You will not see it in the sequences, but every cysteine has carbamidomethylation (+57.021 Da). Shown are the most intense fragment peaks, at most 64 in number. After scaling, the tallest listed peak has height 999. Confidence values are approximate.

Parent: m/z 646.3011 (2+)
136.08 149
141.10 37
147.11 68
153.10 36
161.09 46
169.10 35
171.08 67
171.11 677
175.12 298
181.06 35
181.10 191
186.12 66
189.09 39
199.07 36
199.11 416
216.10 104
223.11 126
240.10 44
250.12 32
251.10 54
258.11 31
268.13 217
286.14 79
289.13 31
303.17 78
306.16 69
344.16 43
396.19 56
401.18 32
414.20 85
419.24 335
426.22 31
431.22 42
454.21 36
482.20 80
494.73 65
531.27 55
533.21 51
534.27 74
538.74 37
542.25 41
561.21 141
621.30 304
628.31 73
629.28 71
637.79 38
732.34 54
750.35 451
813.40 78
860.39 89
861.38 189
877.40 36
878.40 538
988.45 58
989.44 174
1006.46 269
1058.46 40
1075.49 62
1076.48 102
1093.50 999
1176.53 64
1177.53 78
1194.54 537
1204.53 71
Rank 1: PTSQQESDLMR [99%]
Modifications: none | Precursor error: +0.2 ppm | Bond coverage: 10 of 10 | Species: Bombyx mori | Precursor neutral mass: 1290.588 Da
Fragment matches:
136.08 149 n/a
141.10 37 n/a
147.11 68 n/a
153.10 36 n/a
161.09 46 internal TS-CO
169.10 35 n/a
171.08 67 internal TS-H2O
171.11 677 a2
175.12 298 y1
181.06 35 n/a
181.10 191 b2-H2O
186.12 66 n/a
189.09 39 internal TS
199.07 36 n/a
199.11 416 b2
216.10 104 internal SQ
223.11 126 n/a
240.10 44 internal QE-H2O
250.12 32 n/a
251.10 54 n/a
258.11 31 internal QE
268.13 217 b3-H2O
286.14 79 b3
289.13 31 y2-NH3
303.17 78 n/a
306.16 69 y2
344.16 43 internal SQQ
396.19 56 b4-H2O
401.18 32 n/a
414.20 85 b4
419.24 335 y3
426.22 31 n/a
431.22 42 n/a
454.21 36 n/a
482.20 80 n/a
494.73 65 y8-H2O++
531.27 55 n/a
533.21 51 n/a
534.27 74 y4
538.74 37 y9-NH3++
542.25 41 b5
561.21 141 n/a
621.30 304 y5
628.31 73 n/a
629.28 71 n/a
637.79 38 precursor-NH3++
732.34 54 y6-H2O
750.35 451 y6
813.40 78 n/a
860.39 89 y7-H2O
861.38 189 y7-NH3
877.40 36 n/a
878.40 538 y7
988.45 58 y8-H2O
989.44 174 y8-NH3
1006.46 269 y8
1058.46 40 n/a
1075.49 62 y9-H2O
1076.48 102 y9-NH3
1093.50 999 y9
1176.53 64 y10-H2O
1177.53 78 y10-NH3
1194.54 537 y10
1204.53 71 n/a

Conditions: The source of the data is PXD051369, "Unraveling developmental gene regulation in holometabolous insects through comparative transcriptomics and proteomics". Sample source (organism): Bombyx mori. Sample details: material: whole animal; time: egg, freshly laid (white); stage: egg. Peptides were produced with trypsin as the protease. Mass spectrometer Orbitrap Exploris 480, fragmentation HCD.